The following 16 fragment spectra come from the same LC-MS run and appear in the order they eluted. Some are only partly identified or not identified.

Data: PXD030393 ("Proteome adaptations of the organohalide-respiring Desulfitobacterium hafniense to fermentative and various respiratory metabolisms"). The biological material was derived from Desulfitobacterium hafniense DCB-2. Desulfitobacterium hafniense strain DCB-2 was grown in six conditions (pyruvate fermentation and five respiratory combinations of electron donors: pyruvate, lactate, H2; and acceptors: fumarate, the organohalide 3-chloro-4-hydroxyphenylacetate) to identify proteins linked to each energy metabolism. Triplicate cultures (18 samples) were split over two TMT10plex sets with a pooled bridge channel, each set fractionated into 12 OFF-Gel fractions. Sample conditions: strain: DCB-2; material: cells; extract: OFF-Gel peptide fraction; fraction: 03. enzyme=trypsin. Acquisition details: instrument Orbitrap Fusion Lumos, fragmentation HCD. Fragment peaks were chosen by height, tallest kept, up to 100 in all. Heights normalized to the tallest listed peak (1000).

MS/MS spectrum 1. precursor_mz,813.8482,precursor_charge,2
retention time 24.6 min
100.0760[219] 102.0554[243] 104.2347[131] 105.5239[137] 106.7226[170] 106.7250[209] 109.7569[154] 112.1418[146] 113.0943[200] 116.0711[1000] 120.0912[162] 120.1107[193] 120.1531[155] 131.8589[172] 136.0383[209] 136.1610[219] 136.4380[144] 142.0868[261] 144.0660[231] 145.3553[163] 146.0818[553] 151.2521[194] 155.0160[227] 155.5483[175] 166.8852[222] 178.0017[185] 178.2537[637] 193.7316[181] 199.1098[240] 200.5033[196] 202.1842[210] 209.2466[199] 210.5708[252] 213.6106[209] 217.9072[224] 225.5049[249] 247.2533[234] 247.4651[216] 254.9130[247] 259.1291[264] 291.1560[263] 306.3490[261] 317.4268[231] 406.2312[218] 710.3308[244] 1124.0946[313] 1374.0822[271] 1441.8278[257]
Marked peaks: no assignments
Peptide call: not identified

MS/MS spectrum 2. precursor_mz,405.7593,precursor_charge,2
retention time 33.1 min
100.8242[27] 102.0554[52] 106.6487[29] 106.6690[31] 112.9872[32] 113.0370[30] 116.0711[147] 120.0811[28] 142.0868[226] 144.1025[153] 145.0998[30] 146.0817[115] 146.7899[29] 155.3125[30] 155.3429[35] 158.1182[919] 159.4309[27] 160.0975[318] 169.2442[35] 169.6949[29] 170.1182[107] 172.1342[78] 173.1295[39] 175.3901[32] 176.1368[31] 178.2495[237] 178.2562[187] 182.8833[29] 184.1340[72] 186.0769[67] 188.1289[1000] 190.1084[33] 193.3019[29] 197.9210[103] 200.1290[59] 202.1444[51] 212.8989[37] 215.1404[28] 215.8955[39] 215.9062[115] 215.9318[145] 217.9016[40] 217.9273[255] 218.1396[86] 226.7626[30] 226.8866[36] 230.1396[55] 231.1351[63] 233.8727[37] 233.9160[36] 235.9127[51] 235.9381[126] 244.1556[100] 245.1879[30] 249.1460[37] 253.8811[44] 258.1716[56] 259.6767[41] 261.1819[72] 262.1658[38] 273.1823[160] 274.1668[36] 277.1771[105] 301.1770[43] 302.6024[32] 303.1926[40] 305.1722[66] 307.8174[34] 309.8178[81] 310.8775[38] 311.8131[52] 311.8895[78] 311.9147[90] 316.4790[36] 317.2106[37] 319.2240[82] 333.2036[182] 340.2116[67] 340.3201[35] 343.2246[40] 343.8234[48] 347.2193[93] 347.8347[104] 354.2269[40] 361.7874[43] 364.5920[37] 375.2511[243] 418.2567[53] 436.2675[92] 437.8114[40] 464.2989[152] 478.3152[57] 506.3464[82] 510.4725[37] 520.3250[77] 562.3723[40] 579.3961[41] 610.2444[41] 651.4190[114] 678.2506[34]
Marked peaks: no assignments
Peptide call: no reliable match

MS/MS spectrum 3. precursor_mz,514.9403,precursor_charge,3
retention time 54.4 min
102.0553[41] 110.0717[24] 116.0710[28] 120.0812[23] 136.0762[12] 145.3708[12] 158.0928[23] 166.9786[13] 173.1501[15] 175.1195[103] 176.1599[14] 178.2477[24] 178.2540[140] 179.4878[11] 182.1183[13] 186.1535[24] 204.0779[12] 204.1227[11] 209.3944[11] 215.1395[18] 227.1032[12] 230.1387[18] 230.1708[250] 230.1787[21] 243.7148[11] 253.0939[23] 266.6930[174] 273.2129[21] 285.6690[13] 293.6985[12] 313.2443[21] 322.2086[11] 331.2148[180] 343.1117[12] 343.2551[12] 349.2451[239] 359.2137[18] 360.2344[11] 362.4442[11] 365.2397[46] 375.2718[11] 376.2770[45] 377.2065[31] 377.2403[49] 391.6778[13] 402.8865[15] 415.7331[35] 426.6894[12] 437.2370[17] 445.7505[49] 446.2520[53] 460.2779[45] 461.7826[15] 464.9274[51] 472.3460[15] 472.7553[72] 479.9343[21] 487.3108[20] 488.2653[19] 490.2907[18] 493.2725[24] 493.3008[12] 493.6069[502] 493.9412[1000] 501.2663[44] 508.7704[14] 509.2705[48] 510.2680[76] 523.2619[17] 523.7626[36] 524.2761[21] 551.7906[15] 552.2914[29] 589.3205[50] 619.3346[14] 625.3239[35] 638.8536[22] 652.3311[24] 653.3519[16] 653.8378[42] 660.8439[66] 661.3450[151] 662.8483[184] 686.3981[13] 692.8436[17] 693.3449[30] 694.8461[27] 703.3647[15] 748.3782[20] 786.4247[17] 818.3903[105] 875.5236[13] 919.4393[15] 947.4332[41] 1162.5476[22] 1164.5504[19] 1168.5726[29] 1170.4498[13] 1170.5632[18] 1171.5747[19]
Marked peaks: 102.0553 is E immonium; 120.0812 is F immonium; 158.0928 is y(1)-NH3; 175.1195 is y(1); 230.1708 is whole tag; 266.6930 is y(2)^2+; 322.2086 is y(3)-H2O^2+; 331.2148 is y(3)^2+; 349.2451 is a(1); 377.2403 is b(1); 437.2370 is y(5)-NH3^2+; 445.7505 is y(5)^2+; 446.2520 is y(5)^2+ isotope; 460.2779 is b(2)-CH4SO; 493.6069 is prec-CH4SO^3+; 501.2663 is y(6)-H2O^2+; 510.2680 is y(6)^2+; 524.2761 is b(2); 589.3205 is b(3)-CH4SO; 625.3239 is a(3); 703.3647 is b(4)-CH4SO; 818.3903 is b(5)-CH4SO; 947.4332 is b(6)-CH4SO
Peptide call: [TMT6plex]-FM[Oxidation]ENDEK[TMT6plex]R
ID confidence: 70%

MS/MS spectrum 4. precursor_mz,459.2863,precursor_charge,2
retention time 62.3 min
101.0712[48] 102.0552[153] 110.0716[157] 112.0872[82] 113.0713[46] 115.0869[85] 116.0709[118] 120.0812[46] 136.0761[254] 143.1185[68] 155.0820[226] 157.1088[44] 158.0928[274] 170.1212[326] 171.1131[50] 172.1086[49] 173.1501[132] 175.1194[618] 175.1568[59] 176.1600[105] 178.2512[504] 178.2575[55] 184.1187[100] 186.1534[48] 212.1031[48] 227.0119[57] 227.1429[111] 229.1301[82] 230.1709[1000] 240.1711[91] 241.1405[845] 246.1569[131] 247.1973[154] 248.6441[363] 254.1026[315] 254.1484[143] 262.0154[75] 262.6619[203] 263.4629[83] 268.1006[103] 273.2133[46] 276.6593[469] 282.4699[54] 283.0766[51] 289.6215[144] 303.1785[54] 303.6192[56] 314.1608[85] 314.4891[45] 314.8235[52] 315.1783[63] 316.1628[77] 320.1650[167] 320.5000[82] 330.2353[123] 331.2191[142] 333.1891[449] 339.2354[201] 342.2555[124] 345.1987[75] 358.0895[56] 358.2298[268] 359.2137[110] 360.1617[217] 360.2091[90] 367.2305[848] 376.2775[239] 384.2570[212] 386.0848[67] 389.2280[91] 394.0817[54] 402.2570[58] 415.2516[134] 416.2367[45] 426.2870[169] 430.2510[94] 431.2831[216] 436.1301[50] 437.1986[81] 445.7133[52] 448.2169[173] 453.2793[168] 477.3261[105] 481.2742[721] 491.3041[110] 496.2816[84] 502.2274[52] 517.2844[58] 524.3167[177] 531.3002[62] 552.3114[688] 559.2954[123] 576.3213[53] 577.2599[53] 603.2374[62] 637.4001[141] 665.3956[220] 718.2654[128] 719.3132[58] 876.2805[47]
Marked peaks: no assignments
Peptide call: none found

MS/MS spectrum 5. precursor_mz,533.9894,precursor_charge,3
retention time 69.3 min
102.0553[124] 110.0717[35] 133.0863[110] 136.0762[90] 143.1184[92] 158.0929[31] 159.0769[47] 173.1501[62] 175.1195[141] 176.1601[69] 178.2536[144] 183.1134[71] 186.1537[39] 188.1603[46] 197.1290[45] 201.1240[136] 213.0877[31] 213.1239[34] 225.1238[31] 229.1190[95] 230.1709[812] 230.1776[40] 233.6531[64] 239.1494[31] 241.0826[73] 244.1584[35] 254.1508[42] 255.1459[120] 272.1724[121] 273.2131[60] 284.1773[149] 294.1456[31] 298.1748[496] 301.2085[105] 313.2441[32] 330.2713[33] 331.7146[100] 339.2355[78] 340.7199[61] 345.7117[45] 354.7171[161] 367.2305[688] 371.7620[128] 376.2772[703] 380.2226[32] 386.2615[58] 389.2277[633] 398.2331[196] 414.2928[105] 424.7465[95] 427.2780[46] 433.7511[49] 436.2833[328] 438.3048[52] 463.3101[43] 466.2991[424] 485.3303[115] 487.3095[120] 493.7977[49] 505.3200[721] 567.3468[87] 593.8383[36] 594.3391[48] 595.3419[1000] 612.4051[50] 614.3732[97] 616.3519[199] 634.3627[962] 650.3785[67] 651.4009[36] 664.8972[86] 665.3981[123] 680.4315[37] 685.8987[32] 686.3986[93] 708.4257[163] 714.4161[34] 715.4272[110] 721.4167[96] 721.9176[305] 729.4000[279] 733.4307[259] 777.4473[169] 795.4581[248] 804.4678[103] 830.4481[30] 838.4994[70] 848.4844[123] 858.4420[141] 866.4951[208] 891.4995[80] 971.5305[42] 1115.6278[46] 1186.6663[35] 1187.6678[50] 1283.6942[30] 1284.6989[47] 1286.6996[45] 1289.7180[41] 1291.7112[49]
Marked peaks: no assignments
Peptide call: unidentified
Seems to contain ions of: [TMT6plex]-HVEISAVEEK[TMT6plex]/3 at m/z 533.65, with 376.2772 is y(1); 466.2991 is b(2); 505.3200 is y(2); 595.3419 is b(3); 634.3627 is y(3); 708.4257 is b(4); 733.4307 is y(4); 795.4581 is b(5); 804.4678 is y(5); 866.4951 is b(6); 891.4995 is y(6)

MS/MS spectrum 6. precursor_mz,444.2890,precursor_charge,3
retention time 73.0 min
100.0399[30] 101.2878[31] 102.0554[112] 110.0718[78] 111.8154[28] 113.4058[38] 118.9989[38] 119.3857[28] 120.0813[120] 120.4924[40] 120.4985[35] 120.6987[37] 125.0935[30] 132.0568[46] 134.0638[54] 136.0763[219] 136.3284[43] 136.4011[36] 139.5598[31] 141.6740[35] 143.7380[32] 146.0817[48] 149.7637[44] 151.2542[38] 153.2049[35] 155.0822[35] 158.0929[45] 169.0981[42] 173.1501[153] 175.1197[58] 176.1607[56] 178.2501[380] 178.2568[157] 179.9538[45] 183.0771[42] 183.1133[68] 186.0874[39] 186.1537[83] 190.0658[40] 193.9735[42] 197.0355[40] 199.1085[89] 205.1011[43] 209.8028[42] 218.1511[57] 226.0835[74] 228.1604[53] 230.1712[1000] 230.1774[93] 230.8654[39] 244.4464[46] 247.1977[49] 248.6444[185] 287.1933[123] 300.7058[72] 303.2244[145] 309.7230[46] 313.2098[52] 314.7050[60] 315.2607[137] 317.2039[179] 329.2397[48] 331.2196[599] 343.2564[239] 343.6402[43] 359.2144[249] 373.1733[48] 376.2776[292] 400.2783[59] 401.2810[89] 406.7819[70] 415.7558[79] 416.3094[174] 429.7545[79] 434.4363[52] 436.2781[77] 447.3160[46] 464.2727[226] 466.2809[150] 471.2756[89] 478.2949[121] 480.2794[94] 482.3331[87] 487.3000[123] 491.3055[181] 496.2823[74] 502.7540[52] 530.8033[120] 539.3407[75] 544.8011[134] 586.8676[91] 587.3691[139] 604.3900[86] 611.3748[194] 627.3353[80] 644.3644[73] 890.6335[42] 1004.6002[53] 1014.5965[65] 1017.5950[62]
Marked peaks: no assignments
Peptide call: no confident match

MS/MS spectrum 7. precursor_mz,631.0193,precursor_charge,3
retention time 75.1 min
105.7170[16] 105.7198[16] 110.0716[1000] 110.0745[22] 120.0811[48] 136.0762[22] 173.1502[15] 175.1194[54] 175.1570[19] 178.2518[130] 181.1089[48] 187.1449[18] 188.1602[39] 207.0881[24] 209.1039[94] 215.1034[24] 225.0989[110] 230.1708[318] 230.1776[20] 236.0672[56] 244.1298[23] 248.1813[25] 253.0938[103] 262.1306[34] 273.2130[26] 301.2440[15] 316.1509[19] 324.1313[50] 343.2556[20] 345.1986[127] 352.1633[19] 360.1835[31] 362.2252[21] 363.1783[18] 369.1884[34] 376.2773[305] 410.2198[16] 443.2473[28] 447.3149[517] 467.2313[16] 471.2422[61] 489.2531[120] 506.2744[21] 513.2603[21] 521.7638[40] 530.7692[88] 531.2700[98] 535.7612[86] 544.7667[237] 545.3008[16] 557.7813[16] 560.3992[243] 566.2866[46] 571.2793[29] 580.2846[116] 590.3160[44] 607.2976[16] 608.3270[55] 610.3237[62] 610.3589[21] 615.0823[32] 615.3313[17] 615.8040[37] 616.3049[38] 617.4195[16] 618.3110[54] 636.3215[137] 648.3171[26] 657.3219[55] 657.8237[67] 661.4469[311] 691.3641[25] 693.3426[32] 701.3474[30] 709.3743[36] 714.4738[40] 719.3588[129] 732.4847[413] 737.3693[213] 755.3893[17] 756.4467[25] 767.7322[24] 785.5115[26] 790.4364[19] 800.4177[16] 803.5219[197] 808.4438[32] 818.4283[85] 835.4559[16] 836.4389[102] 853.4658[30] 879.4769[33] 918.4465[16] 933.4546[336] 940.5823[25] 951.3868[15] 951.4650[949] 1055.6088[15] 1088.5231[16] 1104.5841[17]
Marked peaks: no assignments
Peptide call: not identified

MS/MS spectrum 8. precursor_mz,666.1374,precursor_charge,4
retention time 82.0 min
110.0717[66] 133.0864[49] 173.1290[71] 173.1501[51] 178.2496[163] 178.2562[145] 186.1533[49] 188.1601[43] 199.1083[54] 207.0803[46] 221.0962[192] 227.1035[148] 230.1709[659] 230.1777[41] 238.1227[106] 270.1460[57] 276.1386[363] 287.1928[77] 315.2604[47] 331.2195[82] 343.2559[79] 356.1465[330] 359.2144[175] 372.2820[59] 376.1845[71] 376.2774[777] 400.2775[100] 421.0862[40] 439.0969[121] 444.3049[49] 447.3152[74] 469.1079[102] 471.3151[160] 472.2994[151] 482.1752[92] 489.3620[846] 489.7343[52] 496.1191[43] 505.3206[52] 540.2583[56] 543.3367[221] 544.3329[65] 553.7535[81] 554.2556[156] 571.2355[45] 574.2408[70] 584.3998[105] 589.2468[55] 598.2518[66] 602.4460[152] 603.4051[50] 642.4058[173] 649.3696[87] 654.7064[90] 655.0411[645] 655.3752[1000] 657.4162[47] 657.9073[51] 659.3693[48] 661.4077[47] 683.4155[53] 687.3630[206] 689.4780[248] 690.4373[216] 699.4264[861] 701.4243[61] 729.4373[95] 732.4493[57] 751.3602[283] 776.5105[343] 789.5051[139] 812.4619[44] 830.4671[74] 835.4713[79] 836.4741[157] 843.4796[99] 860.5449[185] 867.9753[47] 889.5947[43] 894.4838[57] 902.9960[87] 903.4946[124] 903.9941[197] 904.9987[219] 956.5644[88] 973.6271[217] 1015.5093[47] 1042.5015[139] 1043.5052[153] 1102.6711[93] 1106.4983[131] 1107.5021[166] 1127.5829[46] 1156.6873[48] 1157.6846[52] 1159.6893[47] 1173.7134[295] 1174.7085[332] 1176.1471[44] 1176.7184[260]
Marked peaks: 230.1709 is whole tag; 287.1928 is b(1); 372.2820 is a(2); 376.2774 is y(1); 400.2775 is b(2); 471.3151 is b(3); 505.3206 is y(2); 584.3998 is b(4); 655.0411 is y(13)^3+; 655.3752 is y(13)^3+ isotope; 661.4077 is y(4); 683.4155 is y(8)^2+; 699.4264 is b(5); 732.4493 is y(5)
Peptide call: [TMT6plex]-GIALDPSRQEEFK[TMT6plex]AGVEK[TMT6plex]
ID confidence: 95%
Mass error: +3.7 ppm

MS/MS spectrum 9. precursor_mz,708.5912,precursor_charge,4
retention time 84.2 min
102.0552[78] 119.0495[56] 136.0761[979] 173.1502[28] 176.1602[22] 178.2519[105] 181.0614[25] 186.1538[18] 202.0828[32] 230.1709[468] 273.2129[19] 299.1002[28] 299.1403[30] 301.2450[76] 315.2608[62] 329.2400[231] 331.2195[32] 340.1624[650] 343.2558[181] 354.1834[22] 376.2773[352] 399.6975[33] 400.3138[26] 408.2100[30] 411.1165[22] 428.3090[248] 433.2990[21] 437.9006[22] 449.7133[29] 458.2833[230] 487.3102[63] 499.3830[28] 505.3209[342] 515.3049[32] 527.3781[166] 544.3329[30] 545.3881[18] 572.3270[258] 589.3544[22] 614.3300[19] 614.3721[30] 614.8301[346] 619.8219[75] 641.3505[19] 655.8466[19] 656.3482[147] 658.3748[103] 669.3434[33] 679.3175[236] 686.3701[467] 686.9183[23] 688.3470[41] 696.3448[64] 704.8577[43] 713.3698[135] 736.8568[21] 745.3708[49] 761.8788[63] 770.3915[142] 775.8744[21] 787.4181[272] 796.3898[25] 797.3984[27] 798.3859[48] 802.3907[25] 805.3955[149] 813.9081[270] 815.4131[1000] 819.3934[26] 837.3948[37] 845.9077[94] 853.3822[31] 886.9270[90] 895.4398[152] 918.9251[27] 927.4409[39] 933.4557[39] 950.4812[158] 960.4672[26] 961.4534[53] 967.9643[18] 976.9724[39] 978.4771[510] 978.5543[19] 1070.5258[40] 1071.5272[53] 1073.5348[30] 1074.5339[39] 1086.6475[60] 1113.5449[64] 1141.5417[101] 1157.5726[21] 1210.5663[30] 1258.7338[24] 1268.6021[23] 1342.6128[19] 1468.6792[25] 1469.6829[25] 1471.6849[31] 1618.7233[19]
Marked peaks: no assignments
Peptide call: no reliable match

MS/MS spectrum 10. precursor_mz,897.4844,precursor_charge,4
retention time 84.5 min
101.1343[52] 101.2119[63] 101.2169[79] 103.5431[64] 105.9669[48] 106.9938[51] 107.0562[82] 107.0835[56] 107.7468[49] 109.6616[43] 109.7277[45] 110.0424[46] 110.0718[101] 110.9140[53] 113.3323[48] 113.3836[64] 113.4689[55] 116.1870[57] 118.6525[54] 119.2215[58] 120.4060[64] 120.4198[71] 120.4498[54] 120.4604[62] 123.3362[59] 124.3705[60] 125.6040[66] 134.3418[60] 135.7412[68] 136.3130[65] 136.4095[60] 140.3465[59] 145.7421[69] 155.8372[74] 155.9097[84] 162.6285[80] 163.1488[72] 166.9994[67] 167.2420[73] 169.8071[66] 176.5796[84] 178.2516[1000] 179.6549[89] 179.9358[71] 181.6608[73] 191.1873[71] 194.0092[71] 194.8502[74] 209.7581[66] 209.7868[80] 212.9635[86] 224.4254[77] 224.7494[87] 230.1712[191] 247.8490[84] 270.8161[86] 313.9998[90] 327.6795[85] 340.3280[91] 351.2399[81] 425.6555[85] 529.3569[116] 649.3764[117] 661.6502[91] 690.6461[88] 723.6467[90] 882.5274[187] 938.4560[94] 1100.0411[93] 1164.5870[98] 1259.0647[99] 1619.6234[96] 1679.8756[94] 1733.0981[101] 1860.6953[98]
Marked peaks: no assignments
Peptide call: not identified

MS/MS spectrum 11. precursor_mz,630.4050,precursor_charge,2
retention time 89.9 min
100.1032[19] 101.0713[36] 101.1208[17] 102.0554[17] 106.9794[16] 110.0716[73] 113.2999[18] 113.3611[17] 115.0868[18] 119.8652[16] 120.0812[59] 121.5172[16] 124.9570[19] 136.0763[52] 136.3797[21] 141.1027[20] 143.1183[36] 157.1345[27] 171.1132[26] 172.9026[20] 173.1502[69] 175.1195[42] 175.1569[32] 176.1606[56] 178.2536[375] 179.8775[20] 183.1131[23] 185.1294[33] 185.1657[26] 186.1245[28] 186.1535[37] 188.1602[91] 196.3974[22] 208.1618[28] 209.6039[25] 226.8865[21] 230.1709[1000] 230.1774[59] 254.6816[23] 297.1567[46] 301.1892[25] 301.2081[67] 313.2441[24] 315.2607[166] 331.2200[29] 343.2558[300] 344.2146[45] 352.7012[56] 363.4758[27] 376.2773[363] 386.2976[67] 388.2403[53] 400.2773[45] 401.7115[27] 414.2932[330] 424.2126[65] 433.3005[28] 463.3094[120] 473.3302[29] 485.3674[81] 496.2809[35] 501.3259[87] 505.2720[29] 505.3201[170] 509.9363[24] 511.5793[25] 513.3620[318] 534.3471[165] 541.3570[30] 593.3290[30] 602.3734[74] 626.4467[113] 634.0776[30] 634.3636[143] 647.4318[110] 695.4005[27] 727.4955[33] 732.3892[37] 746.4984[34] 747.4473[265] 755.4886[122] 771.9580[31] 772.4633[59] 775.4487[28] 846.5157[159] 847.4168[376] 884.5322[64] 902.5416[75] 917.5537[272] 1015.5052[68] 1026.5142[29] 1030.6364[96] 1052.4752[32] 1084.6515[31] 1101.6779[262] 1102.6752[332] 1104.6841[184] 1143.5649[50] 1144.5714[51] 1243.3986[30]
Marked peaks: 102.0554 is E immonium; 230.1709 is whole tag; 315.2607 is a(1); 343.2558 is b(1); 376.2773 is y(1); 386.2976 is a(2); 414.2932 is b(2); 485.3674 is a(3); 505.3201 is y(2); 513.3620 is b(3); 626.4467 is b(4); 634.3636 is y(3); 727.4955 is a(5); 747.4473 is y(4); 755.4886 is b(5); 846.5157 is y(5); 884.5322 is b(6); 917.5537 is y(6)
Peptide call: [TMT6plex]-LAVLEEK[TMT6plex]
ID confidence: 90%
Mass error: +4.1 ppm

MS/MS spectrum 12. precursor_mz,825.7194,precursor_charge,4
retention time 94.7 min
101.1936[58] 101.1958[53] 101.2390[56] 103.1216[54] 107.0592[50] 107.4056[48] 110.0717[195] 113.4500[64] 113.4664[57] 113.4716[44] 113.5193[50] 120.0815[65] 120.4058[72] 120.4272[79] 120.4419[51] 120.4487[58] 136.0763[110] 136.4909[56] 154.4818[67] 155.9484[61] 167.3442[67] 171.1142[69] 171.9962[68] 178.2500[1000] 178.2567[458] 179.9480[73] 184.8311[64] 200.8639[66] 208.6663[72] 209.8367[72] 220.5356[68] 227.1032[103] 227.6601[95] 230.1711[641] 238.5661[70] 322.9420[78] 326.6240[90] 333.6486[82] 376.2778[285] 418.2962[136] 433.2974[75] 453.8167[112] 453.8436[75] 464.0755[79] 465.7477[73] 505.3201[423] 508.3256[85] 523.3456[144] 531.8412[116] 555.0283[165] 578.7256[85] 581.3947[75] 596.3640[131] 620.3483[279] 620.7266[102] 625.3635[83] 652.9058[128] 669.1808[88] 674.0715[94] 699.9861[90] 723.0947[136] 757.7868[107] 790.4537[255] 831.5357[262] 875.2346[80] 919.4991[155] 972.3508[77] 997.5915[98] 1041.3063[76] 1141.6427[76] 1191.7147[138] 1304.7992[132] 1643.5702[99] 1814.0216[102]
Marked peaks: 120.0815 is F immonium; 136.0763 is Y immonium; 230.1711 is whole tag; 376.2778 is y(1); 505.3201 is y(2); 531.8412 is b(5)^2+; 596.3640 is b(6)^2+; 620.3483 is y(3); 652.9058 is b(7)^2+; 790.4537 is y(5); 831.5357 is b(8)^2+; 919.4991 is y(6); 1141.6427 is b(13)^2+; 1191.7147 is b(6); 1304.7992 is b(7)
Peptide call: [TMT6plex]-K[TMT6plex]LYAQELK[TMT6plex]PEC[Carbamidomethyl]FSVEGLDEK[TMT6plex]
ID confidence: 99%
Mass error: +5.8 ppm

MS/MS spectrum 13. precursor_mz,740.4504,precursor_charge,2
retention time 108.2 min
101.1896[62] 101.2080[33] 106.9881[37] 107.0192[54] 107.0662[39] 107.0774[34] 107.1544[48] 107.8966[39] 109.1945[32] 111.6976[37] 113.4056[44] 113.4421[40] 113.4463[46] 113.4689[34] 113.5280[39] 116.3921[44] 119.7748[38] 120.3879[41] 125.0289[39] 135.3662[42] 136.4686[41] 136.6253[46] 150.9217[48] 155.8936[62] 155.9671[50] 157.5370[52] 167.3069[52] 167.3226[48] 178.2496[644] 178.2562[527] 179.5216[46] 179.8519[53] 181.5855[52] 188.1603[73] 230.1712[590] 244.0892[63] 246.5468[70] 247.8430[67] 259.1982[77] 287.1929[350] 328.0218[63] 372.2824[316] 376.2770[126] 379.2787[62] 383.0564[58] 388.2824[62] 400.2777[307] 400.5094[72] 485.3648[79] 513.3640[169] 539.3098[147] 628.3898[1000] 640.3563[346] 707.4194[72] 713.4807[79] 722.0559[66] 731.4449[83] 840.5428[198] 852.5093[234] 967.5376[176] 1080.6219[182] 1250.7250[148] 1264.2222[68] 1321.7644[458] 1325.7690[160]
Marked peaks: no assignments
Peptide call: no peptide assigned

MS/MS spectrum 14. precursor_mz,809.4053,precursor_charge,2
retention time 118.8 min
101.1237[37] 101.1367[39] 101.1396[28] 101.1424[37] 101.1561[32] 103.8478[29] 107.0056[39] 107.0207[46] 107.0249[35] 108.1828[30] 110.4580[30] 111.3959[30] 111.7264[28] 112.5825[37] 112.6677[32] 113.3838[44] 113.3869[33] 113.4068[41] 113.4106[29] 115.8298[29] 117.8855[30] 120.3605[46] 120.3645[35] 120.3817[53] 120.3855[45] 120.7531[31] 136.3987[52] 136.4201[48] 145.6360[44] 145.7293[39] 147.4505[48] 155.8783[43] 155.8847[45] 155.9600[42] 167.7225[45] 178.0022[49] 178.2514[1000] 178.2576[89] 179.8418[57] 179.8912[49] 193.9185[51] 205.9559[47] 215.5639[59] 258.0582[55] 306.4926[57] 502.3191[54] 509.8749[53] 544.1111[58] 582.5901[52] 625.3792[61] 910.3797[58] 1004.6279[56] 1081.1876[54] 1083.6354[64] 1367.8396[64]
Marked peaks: no assignments
Peptide call: no peptide assigned

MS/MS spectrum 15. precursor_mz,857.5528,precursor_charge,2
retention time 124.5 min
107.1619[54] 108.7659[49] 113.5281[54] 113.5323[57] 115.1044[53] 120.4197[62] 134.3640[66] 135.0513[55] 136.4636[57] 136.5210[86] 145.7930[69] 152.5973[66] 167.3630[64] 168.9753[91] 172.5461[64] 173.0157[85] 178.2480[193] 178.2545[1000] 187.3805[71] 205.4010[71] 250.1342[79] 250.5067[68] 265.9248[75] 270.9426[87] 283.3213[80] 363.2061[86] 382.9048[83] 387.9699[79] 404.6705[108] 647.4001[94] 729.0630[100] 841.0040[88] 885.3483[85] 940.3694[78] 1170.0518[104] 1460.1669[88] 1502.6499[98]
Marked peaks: no assignments
Peptide call: no peptide assigned

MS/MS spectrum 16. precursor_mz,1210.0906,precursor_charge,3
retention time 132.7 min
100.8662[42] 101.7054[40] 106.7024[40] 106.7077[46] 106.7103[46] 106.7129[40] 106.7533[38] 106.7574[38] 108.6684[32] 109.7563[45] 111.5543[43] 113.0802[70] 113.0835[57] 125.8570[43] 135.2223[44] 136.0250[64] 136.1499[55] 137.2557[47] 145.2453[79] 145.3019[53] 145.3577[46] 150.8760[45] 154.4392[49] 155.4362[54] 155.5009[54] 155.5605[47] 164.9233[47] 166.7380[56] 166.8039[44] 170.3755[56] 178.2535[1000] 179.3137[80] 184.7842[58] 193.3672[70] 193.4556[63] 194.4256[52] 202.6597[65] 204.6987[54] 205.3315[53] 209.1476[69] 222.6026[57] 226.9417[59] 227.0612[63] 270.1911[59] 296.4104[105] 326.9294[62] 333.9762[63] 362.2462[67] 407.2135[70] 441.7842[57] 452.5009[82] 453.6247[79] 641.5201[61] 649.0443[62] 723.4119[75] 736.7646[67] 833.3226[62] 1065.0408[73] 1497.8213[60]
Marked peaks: no assignments
Peptide call: none found